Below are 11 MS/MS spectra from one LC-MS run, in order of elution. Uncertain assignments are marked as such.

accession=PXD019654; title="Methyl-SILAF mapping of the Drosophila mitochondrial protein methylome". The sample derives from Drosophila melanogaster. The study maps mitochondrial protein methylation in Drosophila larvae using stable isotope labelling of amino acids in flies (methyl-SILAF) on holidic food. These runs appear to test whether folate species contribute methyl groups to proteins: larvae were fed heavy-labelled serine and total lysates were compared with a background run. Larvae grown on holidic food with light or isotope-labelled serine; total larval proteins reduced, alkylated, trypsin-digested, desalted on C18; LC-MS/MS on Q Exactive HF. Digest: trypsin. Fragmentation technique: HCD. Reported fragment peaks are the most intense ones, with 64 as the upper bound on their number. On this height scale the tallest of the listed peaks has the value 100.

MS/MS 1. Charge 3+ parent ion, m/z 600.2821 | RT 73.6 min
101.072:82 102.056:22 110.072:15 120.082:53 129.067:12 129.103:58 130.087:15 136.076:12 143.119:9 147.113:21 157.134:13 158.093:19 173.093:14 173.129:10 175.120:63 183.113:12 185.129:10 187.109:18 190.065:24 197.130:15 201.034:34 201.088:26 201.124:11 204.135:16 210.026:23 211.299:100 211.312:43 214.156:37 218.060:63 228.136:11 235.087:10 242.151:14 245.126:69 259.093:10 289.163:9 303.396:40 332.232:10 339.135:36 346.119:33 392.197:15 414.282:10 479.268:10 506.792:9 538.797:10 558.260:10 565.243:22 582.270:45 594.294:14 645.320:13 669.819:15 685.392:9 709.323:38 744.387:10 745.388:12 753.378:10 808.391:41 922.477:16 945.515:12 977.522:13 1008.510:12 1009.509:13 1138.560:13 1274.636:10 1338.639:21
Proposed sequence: GC[+57.0215]QIAEESLVDDM[+15.9949]KGK as its M+3 isotope
Reliability: very strong, 99%
PTMs: carbamidomethylation on C2 and oxidation on M13 | Explained intensity: 34% | Bond coverage: 10 of 15 | Stretches of unproven order: G1-C2, I4-E7, S8-L9
Identified fragments: 147.113 y1, 204.135 y2, 332.232 y3, 479.268 y4, 594.294 y5, 709.323 y6, 808.391 y7, 1008.510 y9, 218.060 b2, 346.119 b3, 129.103 y1-18, 130.087 y1-17, 187.109 y2-17, 645.320 y6-64, 190.065 a2, 101.072 Q immonium, 102.056 E immonium, 1009.509 y9 13C

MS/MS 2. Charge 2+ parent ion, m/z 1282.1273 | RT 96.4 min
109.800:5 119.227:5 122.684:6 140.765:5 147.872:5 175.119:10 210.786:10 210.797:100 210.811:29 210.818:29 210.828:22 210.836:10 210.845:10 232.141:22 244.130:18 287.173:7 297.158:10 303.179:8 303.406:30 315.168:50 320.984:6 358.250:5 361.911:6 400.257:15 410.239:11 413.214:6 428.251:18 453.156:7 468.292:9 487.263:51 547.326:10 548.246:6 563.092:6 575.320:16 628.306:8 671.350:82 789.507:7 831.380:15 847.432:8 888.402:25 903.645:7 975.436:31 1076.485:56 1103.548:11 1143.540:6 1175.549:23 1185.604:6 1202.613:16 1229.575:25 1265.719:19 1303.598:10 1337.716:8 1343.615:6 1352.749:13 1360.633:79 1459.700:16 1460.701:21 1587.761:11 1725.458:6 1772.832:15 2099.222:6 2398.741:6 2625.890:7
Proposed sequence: SGVAIFSQGQQVGQVTSGC[+57.0215]PSPSAGR as its M+1 isotope
Reliability: very strong, 99%
PTMs: carbamidomethylation on C19 | Explained intensity: 61% | Bond coverage: 20 of 25 | Stretches of unproven order: S1-V3, S7-Q8, P20-S21, P22-S23
Identified fragments: 175.119 y1, 232.141 y2, 303.179 y3, 487.263 y5, 671.350 y7, 831.380 y8, 888.402 y9, 975.436 y10, 1076.485 y11, 1175.549 y12, 1303.598 y13, 1360.633 y14, 1459.700 y15, 1587.761 y16, 1772.832 y18, 244.130 b3, 315.168 b4, 428.251 b5, 575.320 b6, 847.432 b9, 1103.548 b11, 1202.613 b12, 1343.615 y14-17, 297.158 b4-18, 410.239 b5-18, 287.173 a4, 400.257 a5, 547.326 a6, 413.214 int GQQV, 1460.701 y15 13C

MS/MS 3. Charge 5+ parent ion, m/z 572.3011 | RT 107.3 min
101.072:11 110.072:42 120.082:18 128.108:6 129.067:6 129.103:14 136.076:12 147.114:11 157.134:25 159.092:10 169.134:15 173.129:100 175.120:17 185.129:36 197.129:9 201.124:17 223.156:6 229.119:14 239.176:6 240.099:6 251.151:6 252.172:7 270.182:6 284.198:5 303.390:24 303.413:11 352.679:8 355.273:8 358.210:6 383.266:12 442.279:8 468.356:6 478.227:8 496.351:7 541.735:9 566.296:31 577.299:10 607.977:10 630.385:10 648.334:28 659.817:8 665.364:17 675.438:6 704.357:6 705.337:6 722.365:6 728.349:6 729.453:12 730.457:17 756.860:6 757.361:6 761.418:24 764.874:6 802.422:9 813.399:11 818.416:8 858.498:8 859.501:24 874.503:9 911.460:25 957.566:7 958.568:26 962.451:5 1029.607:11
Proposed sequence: SIQQQSLHIPVLGHAEGVC[+57.0215]HVYIDR as its M+1 isotope
Reliability: strong, 90%
PTMs: carbamidomethylation on C19 | Explained intensity: 51% | Bond coverage: 11 of 24 | Stretches of unproven order: S1-I2, Q3-I9, P10-V11, A15-V18, Y22-D24
Identified fragments: 175.120 y1, 566.296 y4, 665.364 y5, 802.422 y6, 962.451 y7, 659.817 y11^2, 728.349 y12^2, 756.860 y13^2, 813.399 y14^2, 911.460 y16^2, 607.977 y16^3, 201.124 b2, 648.334 y5-17, 761.418 b14-17^2, 173.129 a2, 169.134 int PV-28, 197.129 int PV, 223.156 int LH-28, 229.119 int ID, 251.151 int LH, 270.182 int VLG, 101.072 Q immonium, 110.072 H immonium, 136.076 Y immonium, 757.361 y13^2 13C

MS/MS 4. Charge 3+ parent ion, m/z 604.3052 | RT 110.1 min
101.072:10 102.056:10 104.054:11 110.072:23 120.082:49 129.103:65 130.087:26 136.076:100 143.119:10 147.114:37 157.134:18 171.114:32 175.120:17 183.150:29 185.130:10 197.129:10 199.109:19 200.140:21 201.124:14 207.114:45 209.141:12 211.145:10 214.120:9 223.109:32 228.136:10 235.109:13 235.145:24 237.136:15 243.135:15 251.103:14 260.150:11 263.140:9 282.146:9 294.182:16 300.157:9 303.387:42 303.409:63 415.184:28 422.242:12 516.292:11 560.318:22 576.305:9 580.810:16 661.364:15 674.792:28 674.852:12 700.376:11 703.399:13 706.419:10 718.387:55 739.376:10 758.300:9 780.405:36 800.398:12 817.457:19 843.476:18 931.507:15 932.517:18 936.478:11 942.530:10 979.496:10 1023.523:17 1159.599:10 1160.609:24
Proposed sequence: YAPTTDPMDIAKDIEK as its M+3 isotope
Reliability: moderate, 75%
Identified fragments: 147.114 y1, 703.399 y6, 931.507 y8, 1159.599 y10, 235.109 b2, 129.103 y1-18, 130.087 y1-17, 207.114 a2, 282.146 int PTT-18, 300.157 int PTT, 415.184 int PTTD, 102.056 E immonium, 104.054 M immonium, 136.076 Y immonium, 932.517 y8 13C, 1160.609 y10 13C

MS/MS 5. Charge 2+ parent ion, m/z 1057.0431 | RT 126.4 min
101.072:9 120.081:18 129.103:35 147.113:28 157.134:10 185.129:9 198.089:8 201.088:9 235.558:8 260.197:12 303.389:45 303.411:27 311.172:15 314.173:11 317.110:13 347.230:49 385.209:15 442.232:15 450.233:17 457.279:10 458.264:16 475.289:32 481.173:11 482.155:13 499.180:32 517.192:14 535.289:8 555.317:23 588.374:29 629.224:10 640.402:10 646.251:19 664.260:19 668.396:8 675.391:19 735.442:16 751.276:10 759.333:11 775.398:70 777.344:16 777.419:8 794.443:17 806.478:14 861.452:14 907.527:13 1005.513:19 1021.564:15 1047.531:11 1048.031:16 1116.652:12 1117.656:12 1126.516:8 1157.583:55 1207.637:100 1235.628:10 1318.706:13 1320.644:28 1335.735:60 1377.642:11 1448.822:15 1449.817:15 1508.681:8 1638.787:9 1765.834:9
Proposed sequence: EASNDFIKGETNAFIQSIK as its M+1 isotope
Reliability: very strong, 99%
PTMs: none | Explained intensity: 54% | Bond coverage: 13 of 18 | Stretches of unproven order: E1-A2, S3-D5, G9-E10, T11-N12
Identified fragments: 147.113 y1, 260.197 y2, 347.230 y3, 475.289 y4, 588.374 y5, 735.442 y6, 806.478 y7, 1021.564 y9, 1207.637 y11, 1335.735 y12, 1448.822 y13, 201.088 b2, 517.192 b5, 664.260 b6, 777.344 b7, 1377.642 b13, 1765.834 b16, 129.103 y1-18, 457.279 y4-18, 458.264 y4-17, 1318.706 y12-17, 499.180 b5-18, 646.251 b6-18, 759.333 b7-18, 1047.531 precursor-18^2, 1048.031 precursor-17^2, 317.110 int SND, 101.072 Q immonium, 120.081 F immonium, 1449.817 y13 13C

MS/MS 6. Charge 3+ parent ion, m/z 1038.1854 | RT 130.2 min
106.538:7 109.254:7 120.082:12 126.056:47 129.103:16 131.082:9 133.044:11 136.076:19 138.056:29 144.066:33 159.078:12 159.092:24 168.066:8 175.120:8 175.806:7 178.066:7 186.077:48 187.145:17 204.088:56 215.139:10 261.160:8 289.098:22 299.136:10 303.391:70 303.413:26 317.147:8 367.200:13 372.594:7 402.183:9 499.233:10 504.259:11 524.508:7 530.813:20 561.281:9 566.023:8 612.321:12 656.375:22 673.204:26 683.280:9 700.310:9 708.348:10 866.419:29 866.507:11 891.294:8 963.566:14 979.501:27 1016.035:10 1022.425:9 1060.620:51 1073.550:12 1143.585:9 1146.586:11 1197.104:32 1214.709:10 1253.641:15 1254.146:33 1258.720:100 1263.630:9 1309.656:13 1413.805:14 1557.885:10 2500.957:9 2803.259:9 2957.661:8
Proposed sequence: ASGTC[+57.0215]QLTFDNVRVPEENILGTFGHGYK as its M+2 isotope
Reliability: strong, 90%
PTMs: carbamidomethylation on C5 | Explained intensity: 26% | Bond coverage: 11 of 27 | Stretches of unproven order: A1-S2, G3-T4, C5-Q6, F9-I19, G21-T22, G26-K28
Identified fragments: 367.200 y3, 504.259 y4, 561.281 y5, 708.348 y6, 866.419 y8, 979.501 y9, 1146.586 y20^2, 1197.104 y21^2, 1253.641 y22^2, 159.078 b2, 317.147 b4, 129.103 y1-18, 299.136 b4-18, 700.310 b7-18, 131.082 a2, 402.183 int C[+57.0215]QL, 120.082 F immonium, 133.044 C(cam) immonium, 136.076 Y immonium, 1254.146 y22^2 13C

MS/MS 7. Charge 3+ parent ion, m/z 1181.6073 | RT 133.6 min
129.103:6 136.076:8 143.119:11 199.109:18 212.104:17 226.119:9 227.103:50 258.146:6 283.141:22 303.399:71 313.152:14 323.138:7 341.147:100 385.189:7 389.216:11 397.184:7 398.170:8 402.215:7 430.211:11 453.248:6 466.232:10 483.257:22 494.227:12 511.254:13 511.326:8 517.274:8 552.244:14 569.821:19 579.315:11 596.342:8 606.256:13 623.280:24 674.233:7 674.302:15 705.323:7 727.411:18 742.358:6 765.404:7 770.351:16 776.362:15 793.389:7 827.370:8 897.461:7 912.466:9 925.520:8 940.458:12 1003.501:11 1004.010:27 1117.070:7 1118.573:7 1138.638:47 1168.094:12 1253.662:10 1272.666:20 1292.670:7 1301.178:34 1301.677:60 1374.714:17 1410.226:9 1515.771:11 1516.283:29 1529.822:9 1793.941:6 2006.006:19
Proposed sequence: GLPENPNAFGPLTNLPDYTYLDGRPTPLGANQK as its M+2 isotope
Reliability: strong, 90%
PTMs: none | Explained intensity: 69% | Bond coverage: 15 of 32 | Stretches of unproven order: G1-N5, P6-N7, P11-T13, N14-L15, P16-D17, Y18-T19, Y20-L21, G23-R24, P25-T26, P27-L28, G29-A30, N31-K33
Identified fragments: 389.216 y3, 517.274 y5, 727.411 y7, 925.520 y9, 1138.638 y11, 569.821 y11^2, 1253.662 y12, 1529.822 y14, 765.404 y14^2, 1793.941 y16, 897.461 y16^2, 2006.006 y18, 1003.501 y18^2, 1117.070 y20^2, 1272.666 y23^2, 1301.178 y24^2, 1374.714 y25^2, 1410.226 y26^2, 1515.771 y28^2, 511.254 b5, 793.389 b8, 940.458 b9, 129.103 y1-18, 258.146 y2-17, 1292.670 y24-17^2, 494.227 b5-17, 705.323 b7-17, 776.362 b8-17, 143.119 a2, 483.257 a5, 912.466 a9, 283.141 int PNA, 323.138 int PEN-18, 341.147 int PEN, 397.184 int NPNA, 430.211 int PNAF, 453.248 int PLGAN, 552.244 int PENPN, 623.280 int PENPNA, 136.076 Y immonium, 1004.010 y18^2 13C, 1301.677 y24^2 13C, 1516.283 y28^2 13C

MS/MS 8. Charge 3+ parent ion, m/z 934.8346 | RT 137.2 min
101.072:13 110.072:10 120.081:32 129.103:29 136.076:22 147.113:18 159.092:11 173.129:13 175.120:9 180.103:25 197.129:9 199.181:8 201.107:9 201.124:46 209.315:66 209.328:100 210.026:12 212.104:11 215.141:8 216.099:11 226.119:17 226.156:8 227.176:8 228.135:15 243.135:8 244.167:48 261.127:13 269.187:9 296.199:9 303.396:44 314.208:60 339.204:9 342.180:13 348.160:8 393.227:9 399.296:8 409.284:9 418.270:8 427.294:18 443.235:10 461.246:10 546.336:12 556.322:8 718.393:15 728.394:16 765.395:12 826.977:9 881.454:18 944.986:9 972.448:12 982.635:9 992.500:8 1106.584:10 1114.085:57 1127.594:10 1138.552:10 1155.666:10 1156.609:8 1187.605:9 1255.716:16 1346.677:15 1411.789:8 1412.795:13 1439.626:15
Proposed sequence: SLLLM[+15.9949]PGALGSSWTDFRPQIEQLPK as its M+2 isotope
Reliability: strong, 90%
PTMs: oxidation on M5 | Explained intensity: 40% | Bond coverage: 8 of 24 | Stretches of unproven order: S1-L2, P6-L9, G10-D15, F16-L23
Identified fragments: 147.113 y1, 244.167 y2, 1255.716 y10, 944.986 y16^2, 1114.085 y20^2, 1187.605 y21^2, 201.124 b2, 314.208 b3, 427.294 b4, 129.103 y1-18, 226.156 y2-18, 296.199 b3-18, 409.284 b4-18, 556.322 b5-18, 173.129 a2, 399.296 a4, 226.119 int PGA, 339.204 int PQI, 101.072 Q immonium, 120.081 F immonium, 159.092 W immonium

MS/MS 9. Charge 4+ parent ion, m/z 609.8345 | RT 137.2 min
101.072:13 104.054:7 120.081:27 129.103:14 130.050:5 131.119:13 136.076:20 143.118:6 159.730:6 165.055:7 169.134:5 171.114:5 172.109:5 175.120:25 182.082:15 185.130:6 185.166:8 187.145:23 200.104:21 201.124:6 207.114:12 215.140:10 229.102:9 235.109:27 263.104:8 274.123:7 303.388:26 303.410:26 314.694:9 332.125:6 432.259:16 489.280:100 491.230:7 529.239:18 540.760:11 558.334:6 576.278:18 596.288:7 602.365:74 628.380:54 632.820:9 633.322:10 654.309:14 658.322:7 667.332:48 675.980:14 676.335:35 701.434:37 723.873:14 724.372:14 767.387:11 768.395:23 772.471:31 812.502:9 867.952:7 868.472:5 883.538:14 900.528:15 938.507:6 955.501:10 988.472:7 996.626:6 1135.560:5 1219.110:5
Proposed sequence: REGADVHTDVAISLAQAVLGGTVR as its M+1 isotope
Reliability: very strong, 99%
PTMs: none | Explained intensity: 55% | Bond coverage: 13 of 23 | Stretches of unproven order: R1-D5, V6-D9, L14-A15, G21-V23
Identified fragments: 175.120 y1, 432.259 y4, 489.280 y5, 602.365 y6, 701.434 y7, 772.471 y8, 900.528 y9, 529.239 b5, 491.230 b9^2, 540.760 b10^2, 576.278 b11^2, 632.820 b12^2, 676.335 b13^2, 768.395 b15^2, 867.952 b17^2, 667.332 b13-18^2, 723.873 b14-18^2, 724.372 b14-17^2, 143.118 int VA-28, 171.114 int VA, 172.109 int AQ-28, 185.130 int AI, 200.104 int AQ, 201.124 int IS, 101.072 Q immonium, 633.322 b12^2 13C

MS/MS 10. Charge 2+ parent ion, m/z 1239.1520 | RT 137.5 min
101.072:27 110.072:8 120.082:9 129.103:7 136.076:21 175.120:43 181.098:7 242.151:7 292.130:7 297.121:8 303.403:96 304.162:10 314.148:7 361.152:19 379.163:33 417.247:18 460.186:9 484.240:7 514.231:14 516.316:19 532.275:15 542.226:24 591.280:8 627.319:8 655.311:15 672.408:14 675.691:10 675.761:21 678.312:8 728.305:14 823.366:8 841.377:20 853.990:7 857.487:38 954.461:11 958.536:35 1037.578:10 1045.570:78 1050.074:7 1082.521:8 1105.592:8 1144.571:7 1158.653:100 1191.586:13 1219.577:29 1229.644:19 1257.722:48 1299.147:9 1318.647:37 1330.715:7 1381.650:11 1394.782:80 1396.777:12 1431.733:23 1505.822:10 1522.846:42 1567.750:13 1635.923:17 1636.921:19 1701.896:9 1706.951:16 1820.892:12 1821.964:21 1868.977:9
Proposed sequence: YSQYIDALQHVLSTGQGVVLER as its M+1 isotope
Reliability: very strong, 99%
PTMs: none | Explained intensity: 72% | Bond coverage: 17 of 21 | Stretches of unproven order: Y1-Q3, G15-Q16, G17-V18
Identified fragments: 175.120 y1, 304.162 y2, 417.247 y3, 516.316 y4, 672.408 y6, 857.487 y8, 958.536 y9, 1045.570 y10, 1158.653 y11, 1257.722 y12, 1394.782 y13, 1522.846 y14, 1635.923 y15, 1706.951 y16, 853.990 y16^2, 379.163 b3, 542.226 b4, 655.311 b5, 841.377 b7, 954.461 b8, 1082.521 b9, 1219.577 b10, 1318.647 b11, 1431.733 b12, 1505.822 y14-17, 361.152 b3-18, 823.366 b7-18, 514.231 a4, 627.319 a5, 1191.586 a10, 1229.644 precursor-18^2, 242.151 int LQ, 292.130 int QY, 101.072 Q immonium, 110.072 H immonium, 136.076 Y immonium, 1636.921 y15 13C

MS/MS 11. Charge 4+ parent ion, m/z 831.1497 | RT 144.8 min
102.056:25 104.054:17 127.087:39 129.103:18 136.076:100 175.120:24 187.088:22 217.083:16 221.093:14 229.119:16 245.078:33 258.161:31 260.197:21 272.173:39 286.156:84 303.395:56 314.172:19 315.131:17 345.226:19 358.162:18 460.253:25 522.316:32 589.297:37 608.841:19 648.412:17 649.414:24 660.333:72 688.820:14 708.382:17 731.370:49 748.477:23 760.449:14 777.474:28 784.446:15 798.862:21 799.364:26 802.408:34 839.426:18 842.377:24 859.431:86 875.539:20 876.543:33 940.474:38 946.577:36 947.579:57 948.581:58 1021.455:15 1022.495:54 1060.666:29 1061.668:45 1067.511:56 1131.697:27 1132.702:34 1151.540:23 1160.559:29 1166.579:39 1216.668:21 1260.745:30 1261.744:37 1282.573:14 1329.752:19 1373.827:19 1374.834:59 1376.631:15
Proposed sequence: KSLIDMYSEVLDELSGYDTGYTMADHLPR as its M+2 isotope
Reliability: strong, 90%
PTMs: none | Explained intensity: 27% | Bond coverage: 12 of 28 | Stretches of unproven order: K1-E9, L11-L14, G16-Y17, D18-T19, G20-Y21, A24-D25, H26-L27
Identified fragments: 175.120 y1, 272.173 y2, 522.316 y4, 708.382 y6, 839.426 y7, 940.474 y8, 1160.559 y10, 1376.631 y12, 688.820 y12^2, 798.862 y14^2, 842.377 y15^2, 1067.511 b9, 1166.579 b10, 358.162 int LDE, 102.056 E immonium, 104.054 M immonium, 136.076 Y immonium, 799.364 y14^2 13C